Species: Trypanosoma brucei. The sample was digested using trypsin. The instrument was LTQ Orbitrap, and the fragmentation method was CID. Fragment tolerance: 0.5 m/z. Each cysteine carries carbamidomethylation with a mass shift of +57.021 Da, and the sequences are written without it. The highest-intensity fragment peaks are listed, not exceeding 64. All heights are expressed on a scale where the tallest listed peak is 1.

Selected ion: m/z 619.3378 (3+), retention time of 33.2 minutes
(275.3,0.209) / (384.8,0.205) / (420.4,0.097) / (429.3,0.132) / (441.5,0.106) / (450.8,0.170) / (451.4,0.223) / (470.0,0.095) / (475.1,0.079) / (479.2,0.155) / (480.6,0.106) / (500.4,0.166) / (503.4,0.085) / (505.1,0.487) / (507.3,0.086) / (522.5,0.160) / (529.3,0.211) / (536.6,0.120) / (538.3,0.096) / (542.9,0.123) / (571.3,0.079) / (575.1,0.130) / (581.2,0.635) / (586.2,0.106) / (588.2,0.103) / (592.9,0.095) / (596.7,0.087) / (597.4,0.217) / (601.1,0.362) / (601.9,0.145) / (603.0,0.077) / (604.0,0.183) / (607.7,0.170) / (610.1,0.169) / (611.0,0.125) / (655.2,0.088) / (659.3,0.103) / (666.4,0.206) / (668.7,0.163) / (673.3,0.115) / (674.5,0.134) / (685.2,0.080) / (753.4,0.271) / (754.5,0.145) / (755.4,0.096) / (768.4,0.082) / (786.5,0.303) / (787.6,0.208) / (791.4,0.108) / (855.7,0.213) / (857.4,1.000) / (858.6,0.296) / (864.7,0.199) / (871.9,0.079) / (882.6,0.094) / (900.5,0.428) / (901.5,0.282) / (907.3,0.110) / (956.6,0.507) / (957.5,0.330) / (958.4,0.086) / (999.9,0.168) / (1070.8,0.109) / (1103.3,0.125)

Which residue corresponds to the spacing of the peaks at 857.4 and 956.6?
The gap is 99.2, which matches valine (V), residue mass 99.1.

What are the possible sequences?
RQTAESLAVFSYLDKK (almost certain, 99%)

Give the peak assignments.
b(8)	857.4
b(9)	956.6
y(7)	900.5
b(9) 13C	957.5
b(7) or y(14)++	786.5
y(7) 13C	901.5
y(6)	753.4
b(15)++	855.7
y(2)	275.3
y(5)	666.4
y(8)++	500.4
b(9)++	479.2
y(6) 13C	754.5
b(8)++ or a(4)	429.3
b(6)	673.3
y(9)	1070.8
b(14)++	791.4
b(8)-H2O++	420.4
y(7)-H2O	882.6
y(4)	503.4
b(7)-H2O	768.4

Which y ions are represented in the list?
y2, y4, y5, y6, y7, y8 and y9.

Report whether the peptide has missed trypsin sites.
2 skipped, after R1 and K15.

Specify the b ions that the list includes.
b6, b8, b9, b14 and b15.